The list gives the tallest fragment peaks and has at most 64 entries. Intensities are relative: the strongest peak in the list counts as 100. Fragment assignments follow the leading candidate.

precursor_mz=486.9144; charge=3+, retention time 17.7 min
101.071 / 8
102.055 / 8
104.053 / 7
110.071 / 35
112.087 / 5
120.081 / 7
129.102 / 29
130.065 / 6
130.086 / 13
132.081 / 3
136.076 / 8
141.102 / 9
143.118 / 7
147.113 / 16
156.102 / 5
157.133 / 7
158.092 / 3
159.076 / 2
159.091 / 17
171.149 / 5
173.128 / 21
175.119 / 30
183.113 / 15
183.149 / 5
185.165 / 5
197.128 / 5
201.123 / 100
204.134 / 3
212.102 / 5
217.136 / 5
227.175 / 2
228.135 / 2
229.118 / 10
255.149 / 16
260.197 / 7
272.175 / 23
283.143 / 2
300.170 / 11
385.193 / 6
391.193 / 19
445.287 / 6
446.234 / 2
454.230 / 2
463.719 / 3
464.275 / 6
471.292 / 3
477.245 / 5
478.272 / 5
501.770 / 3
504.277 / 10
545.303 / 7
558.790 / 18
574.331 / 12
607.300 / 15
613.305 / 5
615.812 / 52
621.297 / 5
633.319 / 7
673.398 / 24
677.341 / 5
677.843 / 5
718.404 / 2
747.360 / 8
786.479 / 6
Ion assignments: y(1) at 175.119 | y(3) at 391.193 | y(4) at 504.277 | y(5) at 633.319 | y(6) at 747.360 | y(8)++ at 501.770 | y(9)++ at 558.790 | y(10)++ at 615.812 | b(2) at 229.118 | b(5) at 613.305 | y(1)-NH3 at 158.092 | y(10)-NH3++ at 607.300 | a(2) at 201.123 | internal NNR at 385.193 | imm E at 102.055 | imm R-NH3 at 112.087
Suggested sequence: DLNNRVNELSER
Chance of being right: 99%
Could also be: none
Modified residues: none
Precursor mass error: -0.6 ppm
Backbone bonds with an ion: 9 of 11
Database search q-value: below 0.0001
Organism: Aliivibrio salmonicida
Precursor neutral mass: 1457.721 Da
Stretches of unproven order: D1-L2, S10-E11
Likely interfering peptide: WLVEAARK, charge 2, m/z 486.78; its peaks: y(1) at 147.113 | b(2) at 300.170 | y(4) at 445.287 | y(5) at 574.331 | y(6) at 673.398 | y(7) at 786.479

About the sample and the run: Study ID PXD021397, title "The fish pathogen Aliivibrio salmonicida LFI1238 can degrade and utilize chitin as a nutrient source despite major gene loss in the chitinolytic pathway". Derived from Aliivibrio salmonicida LFI1238. The sample: strain: LFI1238; medium: minimal medium with 1% beta-chitin as sole carbon source; time: mid-exponential phase. Digestion of the proteins employed trypsin. Which instrument and fragmentation? Q Exactive and HCD.